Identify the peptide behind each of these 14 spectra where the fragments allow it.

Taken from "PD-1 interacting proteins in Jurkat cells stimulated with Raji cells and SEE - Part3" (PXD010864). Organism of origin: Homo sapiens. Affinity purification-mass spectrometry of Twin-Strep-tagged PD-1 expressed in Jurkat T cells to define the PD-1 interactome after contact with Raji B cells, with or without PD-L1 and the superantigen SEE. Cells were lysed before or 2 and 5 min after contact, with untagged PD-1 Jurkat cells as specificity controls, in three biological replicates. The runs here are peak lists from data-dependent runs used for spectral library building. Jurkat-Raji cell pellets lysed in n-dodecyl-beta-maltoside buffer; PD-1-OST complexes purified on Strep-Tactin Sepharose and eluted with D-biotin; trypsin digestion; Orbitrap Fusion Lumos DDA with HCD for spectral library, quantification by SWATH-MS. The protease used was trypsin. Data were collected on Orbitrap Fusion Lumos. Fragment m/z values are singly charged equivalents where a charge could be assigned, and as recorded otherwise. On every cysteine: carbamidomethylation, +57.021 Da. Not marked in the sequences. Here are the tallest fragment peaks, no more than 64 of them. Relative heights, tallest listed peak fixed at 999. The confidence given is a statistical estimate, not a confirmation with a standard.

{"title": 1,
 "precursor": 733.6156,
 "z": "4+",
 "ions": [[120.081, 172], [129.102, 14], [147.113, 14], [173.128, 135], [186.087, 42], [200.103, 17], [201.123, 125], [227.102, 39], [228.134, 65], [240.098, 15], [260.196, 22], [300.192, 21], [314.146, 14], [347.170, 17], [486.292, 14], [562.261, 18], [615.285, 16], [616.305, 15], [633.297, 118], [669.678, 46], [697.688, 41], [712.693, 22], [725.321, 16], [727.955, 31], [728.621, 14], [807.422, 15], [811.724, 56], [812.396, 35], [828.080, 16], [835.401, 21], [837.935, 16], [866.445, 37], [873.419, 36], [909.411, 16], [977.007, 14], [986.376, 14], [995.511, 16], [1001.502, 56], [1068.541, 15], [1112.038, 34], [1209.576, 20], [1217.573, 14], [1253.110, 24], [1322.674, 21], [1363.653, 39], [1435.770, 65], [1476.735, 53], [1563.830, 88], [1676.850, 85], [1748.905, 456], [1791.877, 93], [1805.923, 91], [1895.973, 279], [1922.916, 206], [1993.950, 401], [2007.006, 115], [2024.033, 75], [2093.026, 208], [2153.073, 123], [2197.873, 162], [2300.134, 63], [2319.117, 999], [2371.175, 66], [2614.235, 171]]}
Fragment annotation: 616.305 = y5; 866.445 = y7; 1363.653 = y11; 1476.735 = y12; 1676.850 = y14; 1791.877 = y15; 1922.916 = y16; 1993.950 = y17; 2093.026 = y18; 2319.117 = y20; 811.724 = y21(3+); 835.401 = y22(3+); 201.123 = b2; 300.192 = b3; 1209.576 = y10-17; 2614.235 = y23-18; 173.128 = a2; 186.087 = int AN; 200.103 = int QA; 227.102 = int PE; 228.134 = int VQ; 314.146 = int QAN
Possible peptides:
  SLVQANPEVAMDSIIHMTQHIS[+27.9949]PTQR | 0.45
  SLVQANPEVAMDSIIHMTQHISPT[+27.9949]QR | 0.20

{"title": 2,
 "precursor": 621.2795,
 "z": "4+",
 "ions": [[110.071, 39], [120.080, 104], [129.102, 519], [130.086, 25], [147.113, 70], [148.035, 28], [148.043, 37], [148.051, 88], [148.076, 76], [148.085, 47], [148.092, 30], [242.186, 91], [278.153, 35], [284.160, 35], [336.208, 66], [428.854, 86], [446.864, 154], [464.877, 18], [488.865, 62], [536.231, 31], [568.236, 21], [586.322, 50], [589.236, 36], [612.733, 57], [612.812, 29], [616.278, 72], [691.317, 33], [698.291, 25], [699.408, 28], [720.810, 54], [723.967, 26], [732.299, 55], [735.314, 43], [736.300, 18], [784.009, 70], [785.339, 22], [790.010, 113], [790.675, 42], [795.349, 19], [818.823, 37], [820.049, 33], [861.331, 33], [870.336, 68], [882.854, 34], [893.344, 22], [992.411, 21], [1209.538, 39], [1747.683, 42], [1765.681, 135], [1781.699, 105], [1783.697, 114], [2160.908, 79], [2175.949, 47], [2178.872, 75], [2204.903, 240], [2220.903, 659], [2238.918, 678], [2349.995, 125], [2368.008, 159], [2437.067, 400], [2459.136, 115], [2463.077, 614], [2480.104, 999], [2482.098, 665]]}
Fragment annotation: 147.113 = y1; 278.153 = y2; 720.810 = y11(2+); 818.823 = y13(2+); 1783.697 = y14; 992.411 = y16(2+); 242.186 = b2; 586.322 = b5; 699.408 = b6; 129.102 = y1-18; 130.086 = y1-17; 1765.681 = y14-18; 2482.098 = precursor; 110.071 = immonium H; 120.080 = immonium F
Possible peptides:
  LKEQSIFGDHRDEEEETHMK + an aluminium ion in place of three protons (+23.958 Da) (site open) | 0.40

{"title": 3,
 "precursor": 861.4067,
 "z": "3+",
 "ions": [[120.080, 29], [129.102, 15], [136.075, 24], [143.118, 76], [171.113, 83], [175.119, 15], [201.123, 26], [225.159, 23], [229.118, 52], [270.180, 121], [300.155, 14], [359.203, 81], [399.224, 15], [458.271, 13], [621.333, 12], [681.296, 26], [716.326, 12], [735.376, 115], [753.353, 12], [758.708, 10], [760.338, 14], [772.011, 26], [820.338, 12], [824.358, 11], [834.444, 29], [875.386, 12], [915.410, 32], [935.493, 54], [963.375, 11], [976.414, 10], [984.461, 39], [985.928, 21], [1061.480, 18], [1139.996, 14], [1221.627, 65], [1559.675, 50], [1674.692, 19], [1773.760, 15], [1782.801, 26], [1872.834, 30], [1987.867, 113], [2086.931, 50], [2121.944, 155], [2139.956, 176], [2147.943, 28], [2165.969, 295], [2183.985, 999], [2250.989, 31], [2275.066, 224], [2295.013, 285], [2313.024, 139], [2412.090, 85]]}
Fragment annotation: 175.119 = y1; 359.203 = y3; 458.271 = y4; 621.333 = y5; 735.376 = y6; 834.444 = y7; 935.493 = y8; 1221.627 = y11; 1559.675 = y14; 1674.692 = y15; 1773.760 = y16; 1872.834 = y17; 1987.867 = y18; 2086.931 = y19; 2183.985 = y20; 2313.024 = y21; 2412.090 = y22; 171.113 = b2; 270.180 = b3; 399.224 = b4; 985.928 = y18-17(2+); 2165.969 = y20-18; 2295.013 = y21-18; 143.118 = a2; 201.123 = int TV; 229.118 = int VE; 136.075 = immonium Y
Possible peptides:
  GLVEPVDVVDNADGTQTVNYVPSR plus a calcium ion in place of two protons (+37.947 Da), site not determined | 0.90

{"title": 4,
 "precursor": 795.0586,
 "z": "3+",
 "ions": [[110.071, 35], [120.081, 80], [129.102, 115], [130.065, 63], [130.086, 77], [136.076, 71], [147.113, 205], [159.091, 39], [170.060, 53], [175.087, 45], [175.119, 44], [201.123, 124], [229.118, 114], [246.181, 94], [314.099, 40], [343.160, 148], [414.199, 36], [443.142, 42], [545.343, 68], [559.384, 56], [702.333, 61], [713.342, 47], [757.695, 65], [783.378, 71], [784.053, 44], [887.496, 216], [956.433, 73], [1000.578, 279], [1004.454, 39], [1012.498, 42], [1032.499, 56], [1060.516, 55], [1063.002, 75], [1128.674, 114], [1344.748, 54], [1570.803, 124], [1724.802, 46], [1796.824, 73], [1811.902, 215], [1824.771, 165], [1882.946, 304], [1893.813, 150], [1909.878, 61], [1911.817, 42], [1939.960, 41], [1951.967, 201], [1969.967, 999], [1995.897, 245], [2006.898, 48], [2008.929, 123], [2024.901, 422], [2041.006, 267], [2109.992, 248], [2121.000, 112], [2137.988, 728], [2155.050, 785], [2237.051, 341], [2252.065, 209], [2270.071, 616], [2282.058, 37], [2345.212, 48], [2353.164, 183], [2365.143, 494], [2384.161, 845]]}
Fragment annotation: 147.113 = y1; 246.181 = y2; 559.384 = y5; 1811.902 = y16; 1882.946 = y17; 1969.967 = y18; 2041.006 = y19; 2155.050 = y20; 2270.071 = y21; 229.118 = b2; 343.160 = b3; 414.199 = b4; 1824.771 = b17; 1911.817 = b18; 2024.901 = b19; 2137.988 = b20; 2237.051 = b21; 129.102 = y1-18; 130.086 = y1-17; 1951.967 = y18-18; 1012.498 = y19-17(2+); 2252.065 = y21-18; 1893.813 = b18-18; 2006.898 = b19-18; 201.123 = a2; 2109.992 = a20; 110.071 = immonium H; 120.081 = immonium F; 136.076 = immonium Y
Possible peptides:
  LDNASAFQGAVISPHYDSLLVK plus a calcium ion in place of two protons (+37.947 Da), site not determined | 0.90

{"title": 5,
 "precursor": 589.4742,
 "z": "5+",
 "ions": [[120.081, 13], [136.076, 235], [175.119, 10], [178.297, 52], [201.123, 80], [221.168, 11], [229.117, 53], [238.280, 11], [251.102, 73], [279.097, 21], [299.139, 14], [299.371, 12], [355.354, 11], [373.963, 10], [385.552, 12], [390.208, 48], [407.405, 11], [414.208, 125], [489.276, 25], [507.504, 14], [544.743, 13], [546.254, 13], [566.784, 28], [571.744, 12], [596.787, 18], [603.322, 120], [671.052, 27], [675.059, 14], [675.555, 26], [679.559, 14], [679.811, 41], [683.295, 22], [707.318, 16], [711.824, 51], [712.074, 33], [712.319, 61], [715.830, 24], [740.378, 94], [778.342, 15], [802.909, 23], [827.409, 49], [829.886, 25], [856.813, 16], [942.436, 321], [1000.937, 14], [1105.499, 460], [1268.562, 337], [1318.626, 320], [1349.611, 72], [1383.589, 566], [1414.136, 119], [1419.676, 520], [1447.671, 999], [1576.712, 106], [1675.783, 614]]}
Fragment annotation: 175.119 = y1; 390.208 = y3; 489.276 = y4; 603.322 = y5; 740.378 = y6; 827.409 = y7; 414.208 = y7(2+); 942.436 = y8; 1105.499 = y9; 1268.562 = y10; 1383.589 = y11; 229.117 = b2; 1318.626 = b12; 1447.671 = b13; 1675.783 = b15; 544.743 = y9-17(2+); 683.295 = y11-18(2+); 1349.611 = y23-17(2+); 1414.136 = y24-17(2+); 201.123 = a2; 1419.676 = a13; 251.102 = int DY-28; 279.097 = int DY; 136.076 = immonium Y
Possible peptides:
  VEQIAAIAQELNELDYYDSHNVNTR plus a calcium ion in place of two protons (+37.947 Da), site not determined | 0.90

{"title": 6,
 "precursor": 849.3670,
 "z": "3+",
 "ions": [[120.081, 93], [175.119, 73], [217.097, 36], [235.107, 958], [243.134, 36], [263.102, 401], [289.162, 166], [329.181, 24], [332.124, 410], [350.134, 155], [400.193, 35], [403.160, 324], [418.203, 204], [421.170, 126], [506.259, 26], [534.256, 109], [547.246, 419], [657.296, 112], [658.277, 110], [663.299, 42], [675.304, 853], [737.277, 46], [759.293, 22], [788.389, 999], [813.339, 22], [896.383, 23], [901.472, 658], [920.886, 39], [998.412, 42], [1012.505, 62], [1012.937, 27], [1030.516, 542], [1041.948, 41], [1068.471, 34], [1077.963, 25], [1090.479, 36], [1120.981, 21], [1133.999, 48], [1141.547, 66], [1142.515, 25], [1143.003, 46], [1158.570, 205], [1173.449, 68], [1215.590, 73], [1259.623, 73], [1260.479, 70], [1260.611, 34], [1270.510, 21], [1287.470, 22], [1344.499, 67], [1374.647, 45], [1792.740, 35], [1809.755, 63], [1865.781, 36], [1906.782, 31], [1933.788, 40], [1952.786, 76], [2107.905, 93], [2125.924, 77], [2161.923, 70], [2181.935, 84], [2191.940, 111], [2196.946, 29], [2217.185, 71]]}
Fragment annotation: 175.119 = y1; 289.162 = y2; 418.203 = y3; 547.246 = y4; 675.304 = y5; 788.389 = y6; 901.472 = y7; 1030.516 = y8; 1158.570 = y9; 1259.623 = y10; 1374.647 = y11; 2125.924 = y17; 2196.946 = y18; 263.102 = b2; 350.134 = b3; 421.170 = b4; 534.256 = b5; 1287.470 = b11; 400.193 = y3-18; 657.296 = y5-18; 658.277 = y5-17; 1012.505 = y8-18; 1141.547 = y9-17; 998.412 = y16-17(2+); 2107.905 = y17-18; 332.124 = b3-18; 403.160 = b4-18; 235.107 = a2; 506.259 = a5; 243.134 = int EL; 329.181 = int SQL; 120.081 = immonium F
Possible peptides:
  DFSALESQLQDTQELLQEENR + an iron(III) ion in place of three protons (+52.911 Da) (site open) | 0.90

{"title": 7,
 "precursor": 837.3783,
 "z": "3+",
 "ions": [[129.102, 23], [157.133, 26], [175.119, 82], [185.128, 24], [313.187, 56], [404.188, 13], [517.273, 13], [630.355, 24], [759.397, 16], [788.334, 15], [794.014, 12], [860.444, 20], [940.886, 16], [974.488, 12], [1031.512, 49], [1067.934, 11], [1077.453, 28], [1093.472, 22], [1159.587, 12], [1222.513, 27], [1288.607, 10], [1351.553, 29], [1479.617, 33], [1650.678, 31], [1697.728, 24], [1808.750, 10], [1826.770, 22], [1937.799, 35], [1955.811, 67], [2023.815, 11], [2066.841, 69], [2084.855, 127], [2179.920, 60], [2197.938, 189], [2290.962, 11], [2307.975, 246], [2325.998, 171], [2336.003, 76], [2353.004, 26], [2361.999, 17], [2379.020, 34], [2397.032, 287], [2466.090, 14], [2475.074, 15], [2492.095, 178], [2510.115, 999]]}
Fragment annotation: 175.119 = y1; 404.188 = y3; 517.273 = y4; 630.355 = y5; 759.397 = y6; 860.444 = y7; 974.488 = y8; 1031.512 = y9; 1288.607 = y11; 1826.770 = y15; 1955.811 = y16; 2084.855 = y17; 2197.938 = y18; 2325.998 = y19; 2397.032 = y20; 185.128 = b2; 313.187 = b3; 1093.472 = b9; 1222.513 = b10; 1351.553 = b11; 1479.617 = b12; 1650.678 = b14; 2336.003 = b20; 1808.750 = y15-18; 1937.799 = y16-18; 2066.841 = y17-18; 2179.920 = y18-18; 2307.975 = y19-18; 2379.020 = y20-18; 157.133 = a2; 2510.115 = precursor
Possible peptides:
  IAQLEEELEEEQGNTELINDR with a calcium ion in place of two protons (+37.947 Da); the site is not settled | 0.90

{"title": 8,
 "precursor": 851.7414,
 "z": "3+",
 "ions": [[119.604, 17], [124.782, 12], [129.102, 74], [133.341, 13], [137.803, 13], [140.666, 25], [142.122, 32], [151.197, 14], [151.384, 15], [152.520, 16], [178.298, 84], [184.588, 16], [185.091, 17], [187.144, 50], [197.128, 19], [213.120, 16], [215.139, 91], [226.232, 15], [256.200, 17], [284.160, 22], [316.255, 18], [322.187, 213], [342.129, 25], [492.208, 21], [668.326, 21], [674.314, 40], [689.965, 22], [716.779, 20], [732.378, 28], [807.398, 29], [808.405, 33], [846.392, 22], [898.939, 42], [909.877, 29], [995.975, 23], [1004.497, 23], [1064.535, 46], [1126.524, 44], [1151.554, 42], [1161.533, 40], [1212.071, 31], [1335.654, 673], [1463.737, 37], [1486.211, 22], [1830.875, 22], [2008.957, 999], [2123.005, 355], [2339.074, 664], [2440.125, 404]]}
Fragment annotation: 322.187 = y2; 807.398 = y6; 1064.535 = y9; 1335.654 = y12; 668.326 = y12(2+); 1463.737 = y13; 732.378 = y13(2+); 898.939 = y16(2+); 2008.957 = y18; 2123.005 = y19; 1126.524 = y20(2+); 2339.074 = y21; 2440.125 = y22; 215.139 = b2; 995.975 = y18-18(2+); 1161.533 = y21-17(2+); 197.128 = b2-18; 284.160 = b3-18; 187.144 = a2; 185.091 = int PS; 342.129 = int PDE; 674.314 = int PDEGFK
Possible peptides:
  ITSENPDEGFKPSSGTVQELN[+0.9840]FR | 0.85
  ITSENPDEGFKPSSGTVQ[+0.9840]ELNFR | 0.15
Bond coverage: 11 of 22

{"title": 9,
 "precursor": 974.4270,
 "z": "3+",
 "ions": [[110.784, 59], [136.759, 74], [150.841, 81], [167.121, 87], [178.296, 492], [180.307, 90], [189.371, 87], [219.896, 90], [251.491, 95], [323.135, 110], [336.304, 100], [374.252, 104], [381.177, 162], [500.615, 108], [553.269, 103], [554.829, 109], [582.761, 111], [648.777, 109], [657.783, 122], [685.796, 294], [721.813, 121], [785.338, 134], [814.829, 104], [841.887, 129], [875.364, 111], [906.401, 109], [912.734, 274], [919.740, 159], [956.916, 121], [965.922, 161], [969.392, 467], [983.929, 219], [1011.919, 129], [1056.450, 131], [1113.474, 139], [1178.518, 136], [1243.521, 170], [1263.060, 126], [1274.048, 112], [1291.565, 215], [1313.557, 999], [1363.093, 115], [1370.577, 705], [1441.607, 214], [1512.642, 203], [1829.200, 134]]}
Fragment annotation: none
Possible peptides: no confident match

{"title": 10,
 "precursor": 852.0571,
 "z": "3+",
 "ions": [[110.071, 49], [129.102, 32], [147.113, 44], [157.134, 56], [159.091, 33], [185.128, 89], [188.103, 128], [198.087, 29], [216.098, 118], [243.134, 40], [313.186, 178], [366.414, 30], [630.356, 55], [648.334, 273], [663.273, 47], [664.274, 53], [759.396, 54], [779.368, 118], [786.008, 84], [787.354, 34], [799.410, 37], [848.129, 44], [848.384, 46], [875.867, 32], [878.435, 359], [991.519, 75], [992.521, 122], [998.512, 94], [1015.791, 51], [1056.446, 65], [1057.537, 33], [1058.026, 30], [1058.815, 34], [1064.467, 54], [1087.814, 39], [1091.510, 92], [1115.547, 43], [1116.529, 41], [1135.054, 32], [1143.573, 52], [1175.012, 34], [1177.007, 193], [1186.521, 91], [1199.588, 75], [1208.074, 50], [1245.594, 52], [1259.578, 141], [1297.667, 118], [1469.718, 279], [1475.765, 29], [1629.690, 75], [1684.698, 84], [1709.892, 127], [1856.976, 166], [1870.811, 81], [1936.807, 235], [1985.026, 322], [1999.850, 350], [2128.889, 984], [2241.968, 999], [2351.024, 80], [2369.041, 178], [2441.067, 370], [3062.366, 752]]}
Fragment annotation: 630.356 = y5; 759.396 = y6; 1091.510 = y9; 1870.811 = y15; 1999.850 = y16; 2128.889 = y17; 2241.968 = y18; 2441.067 = y20; 185.128 = b2; 313.186 = b3; 1177.007 = y19-17(2+); 157.134 = a2; 188.103 = int QS-28; 198.087 = int QS-18; 216.098 = int QS; 243.134 = int LE
Possible peptides:
  IAQLEEELEEEQSNMELLNDR plus a sodium ion in place of a proton (+21.982 Da), site not determined | 0.40

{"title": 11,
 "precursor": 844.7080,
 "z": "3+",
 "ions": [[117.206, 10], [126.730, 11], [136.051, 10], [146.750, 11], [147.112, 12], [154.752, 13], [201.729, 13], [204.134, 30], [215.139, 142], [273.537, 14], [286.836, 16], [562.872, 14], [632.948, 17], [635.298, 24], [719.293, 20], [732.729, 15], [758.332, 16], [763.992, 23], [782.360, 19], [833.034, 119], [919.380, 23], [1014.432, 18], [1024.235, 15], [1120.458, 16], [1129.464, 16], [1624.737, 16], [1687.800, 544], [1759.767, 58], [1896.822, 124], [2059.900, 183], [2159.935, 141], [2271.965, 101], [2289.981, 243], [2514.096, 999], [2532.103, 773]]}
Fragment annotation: 147.112 = y1; 204.134 = y2; 635.298 = y7; 782.360 = y8; 919.380 = y9; 1759.767 = y17; 1896.822 = y18; 2059.900 = y19; 2289.981 = y21; 1129.464 = b20(2+); 2271.965 = y21-18; 1120.458 = b20-18(2+); 215.139 = a2; 2532.103 = precursor
Possible peptides:
  EIETYHNLLEGGQEDFESSGAGK plus a sodium ion in place of a proton (+21.982 Da), site not determined | 0.40

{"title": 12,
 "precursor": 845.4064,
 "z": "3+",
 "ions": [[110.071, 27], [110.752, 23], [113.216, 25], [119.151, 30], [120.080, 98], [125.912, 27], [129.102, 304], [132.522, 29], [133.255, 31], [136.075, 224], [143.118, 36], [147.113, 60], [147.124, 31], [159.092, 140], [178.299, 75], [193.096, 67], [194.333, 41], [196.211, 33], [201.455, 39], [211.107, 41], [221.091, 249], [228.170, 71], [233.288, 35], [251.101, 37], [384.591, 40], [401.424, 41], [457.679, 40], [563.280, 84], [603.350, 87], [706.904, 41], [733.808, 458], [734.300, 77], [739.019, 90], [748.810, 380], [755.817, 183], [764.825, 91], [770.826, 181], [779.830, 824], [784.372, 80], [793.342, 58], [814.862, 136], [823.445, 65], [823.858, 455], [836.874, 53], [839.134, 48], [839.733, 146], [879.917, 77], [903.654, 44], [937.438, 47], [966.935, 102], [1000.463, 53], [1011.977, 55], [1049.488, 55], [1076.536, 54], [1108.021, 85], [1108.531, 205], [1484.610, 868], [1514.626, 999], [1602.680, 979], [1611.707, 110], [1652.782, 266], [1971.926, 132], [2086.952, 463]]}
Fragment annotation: 147.113 = y1; 603.350 = y5; 1971.926 = y18; 2086.952 = y19; 1108.021 = y20(2+); 739.019 = y20(3+); 221.091 = b2; 563.280 = b5; 129.102 = y1-18; 193.096 = a2; 839.733 = precursor-17(3+); 136.075 = immonium Y; 1108.531 = y20(2+) iso1
Possible peptides:
  GYVKDVDDGLQAAEEVGYPVM[+15.9949]IK plus a sodium ion in place of a proton (+21.982 Da), site not determined | 0.40

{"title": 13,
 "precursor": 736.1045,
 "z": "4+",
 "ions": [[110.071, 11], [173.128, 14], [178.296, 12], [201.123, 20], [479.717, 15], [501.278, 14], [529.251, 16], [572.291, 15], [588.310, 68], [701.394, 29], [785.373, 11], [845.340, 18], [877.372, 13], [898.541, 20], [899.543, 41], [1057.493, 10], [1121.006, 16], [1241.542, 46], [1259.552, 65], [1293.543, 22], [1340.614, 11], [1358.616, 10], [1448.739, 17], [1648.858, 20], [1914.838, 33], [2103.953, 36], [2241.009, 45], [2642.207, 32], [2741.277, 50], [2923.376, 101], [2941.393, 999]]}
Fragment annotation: 501.278 = y4; 588.310 = y5; 701.394 = y6; 1448.739 = y12; 1648.858 = y14; 2642.207 = y23; 2741.277 = y24; 201.123 = b2; 1293.543 = b12; 2103.953 = b19; 2241.009 = b20; 1121.006 = b20(2+); 785.373 = b21(3+); 173.128 = a2; 2941.393 = precursor; 110.071 = immonium H
Possible peptides:
  SLVQANPEVAMDSIIHMTQHISPTQR with a calcium ion in place of two protons (+37.947 Da) (unlocalised) | 0.40

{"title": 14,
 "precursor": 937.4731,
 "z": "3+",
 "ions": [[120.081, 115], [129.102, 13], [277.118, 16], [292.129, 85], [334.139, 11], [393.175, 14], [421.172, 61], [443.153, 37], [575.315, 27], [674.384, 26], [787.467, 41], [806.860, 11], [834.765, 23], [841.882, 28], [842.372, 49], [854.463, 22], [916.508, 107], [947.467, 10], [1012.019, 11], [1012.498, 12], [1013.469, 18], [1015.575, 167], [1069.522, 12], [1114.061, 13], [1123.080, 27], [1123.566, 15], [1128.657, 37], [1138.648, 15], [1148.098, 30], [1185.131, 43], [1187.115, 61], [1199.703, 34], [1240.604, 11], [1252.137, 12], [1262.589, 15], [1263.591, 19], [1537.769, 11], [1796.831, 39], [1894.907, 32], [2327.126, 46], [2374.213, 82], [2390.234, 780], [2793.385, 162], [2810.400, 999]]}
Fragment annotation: 575.315 = y5; 674.384 = y6; 787.467 = y7; 916.508 = y8; 1015.575 = y9; 1128.657 = y10; 1199.703 = y11; 947.467 = y17(2+); 2390.234 = y22; 292.129 = b3; 421.172 = b4; 841.882 = b16(2+); 1894.907 = b18; 129.102 = y1-18; 1187.115 = y22-17(2+); 393.175 = a4; 2810.400 = precursor; 277.118 = int FE; 334.139 = int GFE; 120.081 = immonium F
Possible peptides:
  SGFEPASLKEEVGEEAIVELVENGKK, carrying a sodium ion in place of a proton (+21.982 Da) at an undetermined site | 0.40